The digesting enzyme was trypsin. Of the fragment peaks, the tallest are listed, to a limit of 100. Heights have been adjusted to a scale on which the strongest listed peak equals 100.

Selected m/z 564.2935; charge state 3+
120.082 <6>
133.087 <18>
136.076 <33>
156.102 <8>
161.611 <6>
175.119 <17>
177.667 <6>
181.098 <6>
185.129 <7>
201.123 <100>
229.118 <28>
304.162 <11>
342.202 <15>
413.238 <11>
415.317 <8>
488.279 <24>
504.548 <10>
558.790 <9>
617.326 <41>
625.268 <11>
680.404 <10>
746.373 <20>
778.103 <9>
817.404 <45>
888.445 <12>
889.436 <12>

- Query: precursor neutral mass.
  Multiplying (m/z − 1.00728) by 3 gives a neutral mass of 1689.859 Da.

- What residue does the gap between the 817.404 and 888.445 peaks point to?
  The gap comes to 71.041. The residue that fits is alanine (A), residue mass 71.037.

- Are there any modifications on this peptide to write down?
  The answer is no.

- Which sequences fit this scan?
  DILAVYQAAEEAIER
How sure: 0.99

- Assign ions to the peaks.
  136.076 [immonium Y]; 175.119 [y1]; 185.129 [internal LA]; 201.123 [a2]; 229.118 [b2]; 304.162 [y2]; 342.202 [b3]; 413.238 [b4]; 488.279 [y4]; 617.326 [y5]; 746.373 [y6]; 817.404 [y7]; 888.445 [y8]

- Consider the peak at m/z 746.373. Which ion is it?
  The peak at m/z 746.373 comes from y6, that is, the last 6 residues (EEAIER), charge 1+.

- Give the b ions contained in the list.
  b2, b3 and b4.

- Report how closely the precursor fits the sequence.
  The theoretical value, m/z 564.2931, yields a relative error of +0.8 ppm.

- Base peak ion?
  The peak at m/z 201.123 is a2: the first 2 residues (DI), charge 1+, minus CO.